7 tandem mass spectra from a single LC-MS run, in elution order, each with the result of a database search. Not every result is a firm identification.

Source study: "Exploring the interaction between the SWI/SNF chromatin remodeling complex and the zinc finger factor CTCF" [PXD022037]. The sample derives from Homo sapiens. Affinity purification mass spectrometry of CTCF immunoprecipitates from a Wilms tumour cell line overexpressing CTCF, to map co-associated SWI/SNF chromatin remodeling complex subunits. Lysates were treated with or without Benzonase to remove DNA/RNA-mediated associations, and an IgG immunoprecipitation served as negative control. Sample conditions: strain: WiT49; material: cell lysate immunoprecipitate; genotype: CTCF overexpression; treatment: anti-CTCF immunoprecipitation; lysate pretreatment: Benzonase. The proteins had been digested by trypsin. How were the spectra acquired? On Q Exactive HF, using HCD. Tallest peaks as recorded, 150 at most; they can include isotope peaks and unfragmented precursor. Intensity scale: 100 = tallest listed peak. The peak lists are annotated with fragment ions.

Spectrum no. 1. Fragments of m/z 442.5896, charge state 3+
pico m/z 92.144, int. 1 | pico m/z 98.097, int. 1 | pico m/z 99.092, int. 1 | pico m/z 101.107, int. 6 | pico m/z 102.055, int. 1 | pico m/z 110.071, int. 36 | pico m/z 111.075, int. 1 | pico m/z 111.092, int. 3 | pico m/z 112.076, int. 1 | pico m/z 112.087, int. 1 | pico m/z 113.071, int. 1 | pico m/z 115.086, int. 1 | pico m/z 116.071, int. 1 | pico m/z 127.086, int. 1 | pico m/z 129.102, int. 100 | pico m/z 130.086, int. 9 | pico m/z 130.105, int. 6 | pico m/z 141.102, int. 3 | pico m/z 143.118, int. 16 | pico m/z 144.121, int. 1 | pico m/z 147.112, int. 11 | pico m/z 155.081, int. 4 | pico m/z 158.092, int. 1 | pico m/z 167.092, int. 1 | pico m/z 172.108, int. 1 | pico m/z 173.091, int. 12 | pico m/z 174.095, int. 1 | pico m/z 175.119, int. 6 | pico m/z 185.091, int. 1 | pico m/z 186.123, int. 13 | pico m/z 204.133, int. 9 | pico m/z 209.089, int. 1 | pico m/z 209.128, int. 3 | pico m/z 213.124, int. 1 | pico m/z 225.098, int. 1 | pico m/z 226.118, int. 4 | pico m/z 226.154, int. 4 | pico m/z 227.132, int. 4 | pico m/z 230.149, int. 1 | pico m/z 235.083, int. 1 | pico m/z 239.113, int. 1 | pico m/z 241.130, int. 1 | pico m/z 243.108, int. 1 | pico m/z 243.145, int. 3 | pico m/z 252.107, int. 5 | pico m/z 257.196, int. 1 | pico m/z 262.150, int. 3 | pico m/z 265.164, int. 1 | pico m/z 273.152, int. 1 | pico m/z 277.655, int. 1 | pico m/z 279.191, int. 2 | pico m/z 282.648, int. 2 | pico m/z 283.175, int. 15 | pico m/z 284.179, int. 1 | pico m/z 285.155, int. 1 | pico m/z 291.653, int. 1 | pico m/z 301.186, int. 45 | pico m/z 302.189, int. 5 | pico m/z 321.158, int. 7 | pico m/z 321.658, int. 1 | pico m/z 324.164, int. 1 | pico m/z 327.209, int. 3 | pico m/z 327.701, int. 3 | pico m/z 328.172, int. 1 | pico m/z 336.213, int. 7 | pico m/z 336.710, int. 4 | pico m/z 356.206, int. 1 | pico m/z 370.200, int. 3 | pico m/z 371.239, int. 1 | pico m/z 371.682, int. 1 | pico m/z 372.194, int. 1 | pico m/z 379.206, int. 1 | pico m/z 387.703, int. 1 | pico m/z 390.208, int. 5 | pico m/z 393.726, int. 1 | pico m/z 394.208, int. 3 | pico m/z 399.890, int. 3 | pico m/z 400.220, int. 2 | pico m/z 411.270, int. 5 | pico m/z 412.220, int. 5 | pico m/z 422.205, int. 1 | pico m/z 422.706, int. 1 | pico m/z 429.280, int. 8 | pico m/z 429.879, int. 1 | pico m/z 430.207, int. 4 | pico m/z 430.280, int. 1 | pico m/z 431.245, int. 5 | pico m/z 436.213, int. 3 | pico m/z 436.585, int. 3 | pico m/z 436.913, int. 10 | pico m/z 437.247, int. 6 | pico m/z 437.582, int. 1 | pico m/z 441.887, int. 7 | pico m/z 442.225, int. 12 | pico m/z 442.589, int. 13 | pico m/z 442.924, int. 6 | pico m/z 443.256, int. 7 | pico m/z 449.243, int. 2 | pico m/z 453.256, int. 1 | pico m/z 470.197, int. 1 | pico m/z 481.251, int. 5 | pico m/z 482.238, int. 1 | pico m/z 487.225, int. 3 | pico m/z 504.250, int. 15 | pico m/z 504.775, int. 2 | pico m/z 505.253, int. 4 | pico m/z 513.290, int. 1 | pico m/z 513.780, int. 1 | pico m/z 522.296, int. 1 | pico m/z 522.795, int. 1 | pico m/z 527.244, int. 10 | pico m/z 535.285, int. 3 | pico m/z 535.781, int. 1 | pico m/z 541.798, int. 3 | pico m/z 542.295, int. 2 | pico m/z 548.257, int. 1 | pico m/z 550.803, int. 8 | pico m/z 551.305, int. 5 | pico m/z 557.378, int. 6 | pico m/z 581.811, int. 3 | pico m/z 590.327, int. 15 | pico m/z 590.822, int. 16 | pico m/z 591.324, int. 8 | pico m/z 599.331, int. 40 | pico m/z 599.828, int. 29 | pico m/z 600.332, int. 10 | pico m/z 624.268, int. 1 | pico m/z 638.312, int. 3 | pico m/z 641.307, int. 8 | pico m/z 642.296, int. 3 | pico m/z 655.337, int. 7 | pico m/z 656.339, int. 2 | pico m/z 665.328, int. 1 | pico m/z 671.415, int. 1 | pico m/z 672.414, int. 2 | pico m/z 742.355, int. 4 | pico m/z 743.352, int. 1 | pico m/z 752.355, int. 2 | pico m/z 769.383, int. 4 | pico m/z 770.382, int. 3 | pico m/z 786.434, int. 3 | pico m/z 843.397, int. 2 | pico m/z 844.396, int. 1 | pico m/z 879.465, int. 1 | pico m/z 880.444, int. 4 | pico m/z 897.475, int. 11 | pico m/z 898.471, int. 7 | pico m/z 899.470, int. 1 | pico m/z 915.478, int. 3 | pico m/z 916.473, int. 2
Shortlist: unidentified

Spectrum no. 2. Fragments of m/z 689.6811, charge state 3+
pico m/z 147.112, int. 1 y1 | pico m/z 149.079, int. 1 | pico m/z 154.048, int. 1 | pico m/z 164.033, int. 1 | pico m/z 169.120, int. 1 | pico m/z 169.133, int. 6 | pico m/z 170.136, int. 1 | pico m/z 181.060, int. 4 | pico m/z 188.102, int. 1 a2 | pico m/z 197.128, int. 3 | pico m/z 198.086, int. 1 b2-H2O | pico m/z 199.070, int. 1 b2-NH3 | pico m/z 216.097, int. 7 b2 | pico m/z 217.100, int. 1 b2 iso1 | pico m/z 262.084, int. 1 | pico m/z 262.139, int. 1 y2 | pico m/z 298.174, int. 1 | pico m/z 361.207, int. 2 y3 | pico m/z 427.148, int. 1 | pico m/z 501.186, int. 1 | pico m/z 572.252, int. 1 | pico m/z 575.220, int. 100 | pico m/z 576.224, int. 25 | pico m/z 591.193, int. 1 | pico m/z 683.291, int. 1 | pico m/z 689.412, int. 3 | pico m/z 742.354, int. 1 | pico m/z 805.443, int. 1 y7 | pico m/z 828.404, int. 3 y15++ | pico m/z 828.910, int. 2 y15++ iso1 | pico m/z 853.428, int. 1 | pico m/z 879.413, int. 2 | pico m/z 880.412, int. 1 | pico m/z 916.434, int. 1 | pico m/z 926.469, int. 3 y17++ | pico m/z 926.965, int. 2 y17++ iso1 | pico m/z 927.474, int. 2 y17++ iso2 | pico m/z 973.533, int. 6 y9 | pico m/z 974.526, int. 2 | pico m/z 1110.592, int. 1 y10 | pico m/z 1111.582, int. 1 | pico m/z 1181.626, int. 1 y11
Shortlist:
* SQPVTC(cam)NVAHPATNTKVDK: 0.90

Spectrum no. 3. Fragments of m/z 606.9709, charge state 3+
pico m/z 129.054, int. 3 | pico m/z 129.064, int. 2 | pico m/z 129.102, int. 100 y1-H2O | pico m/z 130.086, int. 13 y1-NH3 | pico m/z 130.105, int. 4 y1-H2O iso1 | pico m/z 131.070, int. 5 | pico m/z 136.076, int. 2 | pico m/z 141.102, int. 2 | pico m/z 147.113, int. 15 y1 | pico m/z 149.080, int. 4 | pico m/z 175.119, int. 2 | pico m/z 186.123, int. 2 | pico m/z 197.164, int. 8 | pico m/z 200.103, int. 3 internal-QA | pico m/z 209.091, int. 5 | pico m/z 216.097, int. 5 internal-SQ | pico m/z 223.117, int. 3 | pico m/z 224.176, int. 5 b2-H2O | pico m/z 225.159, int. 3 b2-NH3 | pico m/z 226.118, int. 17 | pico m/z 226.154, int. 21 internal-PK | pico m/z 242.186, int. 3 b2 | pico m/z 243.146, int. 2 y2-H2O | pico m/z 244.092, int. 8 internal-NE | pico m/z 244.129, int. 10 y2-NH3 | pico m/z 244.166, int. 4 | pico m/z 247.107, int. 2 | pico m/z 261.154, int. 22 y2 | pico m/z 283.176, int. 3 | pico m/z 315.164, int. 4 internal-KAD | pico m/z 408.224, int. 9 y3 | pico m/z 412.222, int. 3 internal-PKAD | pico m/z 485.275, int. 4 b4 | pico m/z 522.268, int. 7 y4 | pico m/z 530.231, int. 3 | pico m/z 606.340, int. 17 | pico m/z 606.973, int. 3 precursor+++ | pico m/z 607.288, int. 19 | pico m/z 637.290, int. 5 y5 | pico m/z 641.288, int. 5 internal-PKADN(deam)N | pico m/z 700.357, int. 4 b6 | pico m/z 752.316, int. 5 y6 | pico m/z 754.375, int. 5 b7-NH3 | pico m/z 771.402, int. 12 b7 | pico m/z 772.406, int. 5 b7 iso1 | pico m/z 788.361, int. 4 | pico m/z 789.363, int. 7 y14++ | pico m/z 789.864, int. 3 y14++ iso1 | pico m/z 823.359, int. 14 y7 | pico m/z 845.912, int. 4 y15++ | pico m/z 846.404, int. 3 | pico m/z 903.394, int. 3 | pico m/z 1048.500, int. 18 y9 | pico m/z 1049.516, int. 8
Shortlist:
* KLNESQAPKADN(deam)NFNK: 0.90
* KLNESQAPKADNN(deam)FNK: 0.05
Too few site-determining ions to place the modification firmly.

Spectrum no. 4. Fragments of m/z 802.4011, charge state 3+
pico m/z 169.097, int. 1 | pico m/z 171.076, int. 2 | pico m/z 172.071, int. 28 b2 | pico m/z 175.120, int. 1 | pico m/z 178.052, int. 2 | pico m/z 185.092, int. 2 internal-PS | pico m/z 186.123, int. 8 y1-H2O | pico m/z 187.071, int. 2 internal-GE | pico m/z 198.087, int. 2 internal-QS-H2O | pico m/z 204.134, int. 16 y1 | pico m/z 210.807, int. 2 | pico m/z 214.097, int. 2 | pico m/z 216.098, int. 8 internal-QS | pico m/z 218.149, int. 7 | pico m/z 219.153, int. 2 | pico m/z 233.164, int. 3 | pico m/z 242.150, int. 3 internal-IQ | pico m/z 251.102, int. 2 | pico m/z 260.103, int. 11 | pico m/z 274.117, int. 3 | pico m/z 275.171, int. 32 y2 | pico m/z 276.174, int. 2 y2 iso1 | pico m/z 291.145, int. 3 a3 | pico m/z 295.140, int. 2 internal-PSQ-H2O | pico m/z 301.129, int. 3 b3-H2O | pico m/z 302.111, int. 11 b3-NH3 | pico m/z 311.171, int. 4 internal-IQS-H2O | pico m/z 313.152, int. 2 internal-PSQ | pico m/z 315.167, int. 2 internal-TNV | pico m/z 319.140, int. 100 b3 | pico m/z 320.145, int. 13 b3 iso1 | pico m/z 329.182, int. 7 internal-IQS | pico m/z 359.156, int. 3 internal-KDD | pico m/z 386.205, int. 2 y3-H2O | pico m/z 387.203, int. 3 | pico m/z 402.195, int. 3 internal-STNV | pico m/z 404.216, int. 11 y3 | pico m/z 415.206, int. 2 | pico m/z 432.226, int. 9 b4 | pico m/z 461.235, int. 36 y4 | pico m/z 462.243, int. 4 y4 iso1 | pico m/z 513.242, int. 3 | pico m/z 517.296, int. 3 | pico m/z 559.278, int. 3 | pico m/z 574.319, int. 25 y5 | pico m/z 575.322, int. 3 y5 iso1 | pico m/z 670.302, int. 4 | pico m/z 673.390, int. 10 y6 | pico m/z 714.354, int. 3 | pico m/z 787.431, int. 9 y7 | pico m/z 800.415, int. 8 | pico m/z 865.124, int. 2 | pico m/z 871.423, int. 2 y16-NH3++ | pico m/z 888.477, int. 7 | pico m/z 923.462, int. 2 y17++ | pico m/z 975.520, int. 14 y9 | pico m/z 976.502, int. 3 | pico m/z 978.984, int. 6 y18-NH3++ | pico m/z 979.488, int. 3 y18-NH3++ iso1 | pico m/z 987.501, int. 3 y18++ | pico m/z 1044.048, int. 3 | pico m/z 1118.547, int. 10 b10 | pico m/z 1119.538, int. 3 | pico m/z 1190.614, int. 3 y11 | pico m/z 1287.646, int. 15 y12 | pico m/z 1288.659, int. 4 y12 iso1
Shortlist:
* NGFIQSLKDDPSQSTNVLGEAK(cam): 0.70
* NGFIQSLKDDPSQSTNVLGE(cam)AK: 0.05
Too few site-determining ions to place the modification firmly.

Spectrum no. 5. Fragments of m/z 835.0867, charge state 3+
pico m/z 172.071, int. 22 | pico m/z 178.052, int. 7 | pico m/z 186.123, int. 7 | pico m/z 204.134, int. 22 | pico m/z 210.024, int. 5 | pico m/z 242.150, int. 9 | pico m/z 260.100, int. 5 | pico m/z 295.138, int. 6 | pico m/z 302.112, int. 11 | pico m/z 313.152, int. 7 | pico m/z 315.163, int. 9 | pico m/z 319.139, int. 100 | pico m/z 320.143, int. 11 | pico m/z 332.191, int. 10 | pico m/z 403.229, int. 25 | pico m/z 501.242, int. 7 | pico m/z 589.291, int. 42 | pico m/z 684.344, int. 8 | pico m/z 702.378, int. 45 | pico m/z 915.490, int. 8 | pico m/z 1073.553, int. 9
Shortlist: not identified

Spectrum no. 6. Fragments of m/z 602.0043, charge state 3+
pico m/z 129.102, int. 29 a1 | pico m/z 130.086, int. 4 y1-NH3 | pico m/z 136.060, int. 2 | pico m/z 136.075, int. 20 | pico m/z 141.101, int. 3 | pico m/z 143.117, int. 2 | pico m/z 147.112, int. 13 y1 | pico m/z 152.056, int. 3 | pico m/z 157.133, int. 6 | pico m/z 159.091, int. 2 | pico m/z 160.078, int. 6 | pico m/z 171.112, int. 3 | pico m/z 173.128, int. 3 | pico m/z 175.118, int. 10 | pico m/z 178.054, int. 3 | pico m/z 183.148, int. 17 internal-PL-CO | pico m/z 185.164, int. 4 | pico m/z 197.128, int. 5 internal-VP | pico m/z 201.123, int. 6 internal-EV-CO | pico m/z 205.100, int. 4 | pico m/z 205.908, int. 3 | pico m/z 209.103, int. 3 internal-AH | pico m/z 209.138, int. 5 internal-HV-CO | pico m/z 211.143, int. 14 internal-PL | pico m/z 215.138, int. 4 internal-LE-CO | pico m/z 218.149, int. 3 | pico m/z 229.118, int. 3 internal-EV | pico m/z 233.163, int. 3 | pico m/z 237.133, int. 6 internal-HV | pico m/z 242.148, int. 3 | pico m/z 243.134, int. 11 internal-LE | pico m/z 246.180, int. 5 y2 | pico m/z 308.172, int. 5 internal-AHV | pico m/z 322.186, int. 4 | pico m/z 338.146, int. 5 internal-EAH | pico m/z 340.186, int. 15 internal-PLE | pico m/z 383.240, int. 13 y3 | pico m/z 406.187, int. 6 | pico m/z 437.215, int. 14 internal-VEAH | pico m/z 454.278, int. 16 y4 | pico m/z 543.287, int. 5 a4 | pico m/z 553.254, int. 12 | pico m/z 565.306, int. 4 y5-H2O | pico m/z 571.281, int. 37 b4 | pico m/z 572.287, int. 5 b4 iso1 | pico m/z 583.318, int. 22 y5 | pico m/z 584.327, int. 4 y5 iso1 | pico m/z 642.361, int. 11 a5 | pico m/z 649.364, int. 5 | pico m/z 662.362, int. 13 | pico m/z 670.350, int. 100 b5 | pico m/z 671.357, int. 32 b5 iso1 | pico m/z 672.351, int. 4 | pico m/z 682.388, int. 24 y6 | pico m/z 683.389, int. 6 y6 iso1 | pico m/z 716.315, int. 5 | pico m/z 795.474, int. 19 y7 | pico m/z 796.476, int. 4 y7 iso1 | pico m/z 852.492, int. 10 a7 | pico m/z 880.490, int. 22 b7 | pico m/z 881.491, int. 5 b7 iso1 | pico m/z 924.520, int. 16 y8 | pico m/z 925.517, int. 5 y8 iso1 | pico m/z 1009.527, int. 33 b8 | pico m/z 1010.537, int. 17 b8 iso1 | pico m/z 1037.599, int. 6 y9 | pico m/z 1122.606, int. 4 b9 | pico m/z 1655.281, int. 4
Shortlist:
* (cam)-VREEVPLELVEAHVK: 0.65

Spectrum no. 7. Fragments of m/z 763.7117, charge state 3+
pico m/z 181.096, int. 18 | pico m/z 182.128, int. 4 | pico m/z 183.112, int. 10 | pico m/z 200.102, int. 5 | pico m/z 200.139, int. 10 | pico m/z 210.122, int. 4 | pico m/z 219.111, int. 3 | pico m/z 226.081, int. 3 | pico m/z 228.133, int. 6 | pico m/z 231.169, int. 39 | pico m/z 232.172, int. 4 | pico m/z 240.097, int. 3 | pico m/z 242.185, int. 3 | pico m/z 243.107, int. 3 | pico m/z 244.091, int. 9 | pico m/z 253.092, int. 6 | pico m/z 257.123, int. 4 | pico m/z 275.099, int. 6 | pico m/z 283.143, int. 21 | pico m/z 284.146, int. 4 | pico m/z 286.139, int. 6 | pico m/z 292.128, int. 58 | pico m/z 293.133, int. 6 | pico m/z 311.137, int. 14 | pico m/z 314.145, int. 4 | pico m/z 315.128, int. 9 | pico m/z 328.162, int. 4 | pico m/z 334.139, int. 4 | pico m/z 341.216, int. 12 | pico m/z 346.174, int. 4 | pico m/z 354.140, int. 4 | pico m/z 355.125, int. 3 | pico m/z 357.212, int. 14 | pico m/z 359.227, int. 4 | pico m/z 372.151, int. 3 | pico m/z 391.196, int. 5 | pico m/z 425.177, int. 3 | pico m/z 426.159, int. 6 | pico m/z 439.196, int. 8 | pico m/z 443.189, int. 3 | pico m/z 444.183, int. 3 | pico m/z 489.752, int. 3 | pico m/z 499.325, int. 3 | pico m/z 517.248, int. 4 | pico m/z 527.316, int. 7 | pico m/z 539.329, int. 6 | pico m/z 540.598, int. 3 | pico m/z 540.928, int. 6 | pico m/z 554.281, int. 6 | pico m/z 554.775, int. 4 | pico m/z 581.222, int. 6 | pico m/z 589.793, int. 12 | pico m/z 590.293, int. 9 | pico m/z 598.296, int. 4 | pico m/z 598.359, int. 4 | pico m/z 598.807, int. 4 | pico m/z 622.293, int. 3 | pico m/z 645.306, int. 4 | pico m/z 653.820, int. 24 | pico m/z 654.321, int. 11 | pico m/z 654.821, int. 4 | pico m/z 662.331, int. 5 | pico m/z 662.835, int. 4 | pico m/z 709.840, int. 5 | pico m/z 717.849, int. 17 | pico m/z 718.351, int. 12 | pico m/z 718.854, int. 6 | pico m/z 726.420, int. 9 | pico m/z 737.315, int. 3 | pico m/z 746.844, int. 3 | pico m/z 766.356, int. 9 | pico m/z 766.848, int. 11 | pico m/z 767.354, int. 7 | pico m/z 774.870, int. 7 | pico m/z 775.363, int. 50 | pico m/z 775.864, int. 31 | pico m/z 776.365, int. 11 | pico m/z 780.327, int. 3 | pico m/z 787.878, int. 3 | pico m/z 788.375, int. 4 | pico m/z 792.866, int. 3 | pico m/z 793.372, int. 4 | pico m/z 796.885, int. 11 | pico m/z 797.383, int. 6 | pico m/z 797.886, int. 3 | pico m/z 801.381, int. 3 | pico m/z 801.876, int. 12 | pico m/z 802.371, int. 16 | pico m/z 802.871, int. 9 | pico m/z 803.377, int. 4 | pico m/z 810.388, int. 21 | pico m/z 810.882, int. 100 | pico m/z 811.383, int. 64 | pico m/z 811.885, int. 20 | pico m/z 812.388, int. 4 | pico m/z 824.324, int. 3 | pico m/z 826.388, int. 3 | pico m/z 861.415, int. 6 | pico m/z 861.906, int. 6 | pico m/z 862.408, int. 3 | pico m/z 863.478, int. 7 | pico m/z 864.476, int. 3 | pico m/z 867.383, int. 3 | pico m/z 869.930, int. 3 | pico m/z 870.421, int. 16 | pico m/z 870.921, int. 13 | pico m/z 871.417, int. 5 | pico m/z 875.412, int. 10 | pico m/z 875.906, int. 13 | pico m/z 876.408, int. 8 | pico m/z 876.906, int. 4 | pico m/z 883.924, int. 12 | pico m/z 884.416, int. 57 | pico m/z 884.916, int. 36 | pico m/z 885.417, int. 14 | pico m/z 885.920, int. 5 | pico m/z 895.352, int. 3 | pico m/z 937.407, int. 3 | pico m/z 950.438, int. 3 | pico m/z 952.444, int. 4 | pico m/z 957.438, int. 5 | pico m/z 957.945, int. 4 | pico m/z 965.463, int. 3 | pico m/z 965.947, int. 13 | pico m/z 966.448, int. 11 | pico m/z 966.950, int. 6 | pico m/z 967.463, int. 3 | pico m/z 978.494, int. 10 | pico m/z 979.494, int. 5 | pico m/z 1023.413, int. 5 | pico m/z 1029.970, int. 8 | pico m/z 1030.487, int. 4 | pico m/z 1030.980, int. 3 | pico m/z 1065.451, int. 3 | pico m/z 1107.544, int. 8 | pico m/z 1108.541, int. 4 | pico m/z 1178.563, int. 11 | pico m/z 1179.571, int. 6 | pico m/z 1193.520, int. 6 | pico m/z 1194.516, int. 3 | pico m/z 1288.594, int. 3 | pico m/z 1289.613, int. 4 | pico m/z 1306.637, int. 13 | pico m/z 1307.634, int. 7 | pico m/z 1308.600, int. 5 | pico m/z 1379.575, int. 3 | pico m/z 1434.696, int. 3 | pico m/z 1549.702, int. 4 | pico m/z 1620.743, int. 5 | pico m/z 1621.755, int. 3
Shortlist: unassigned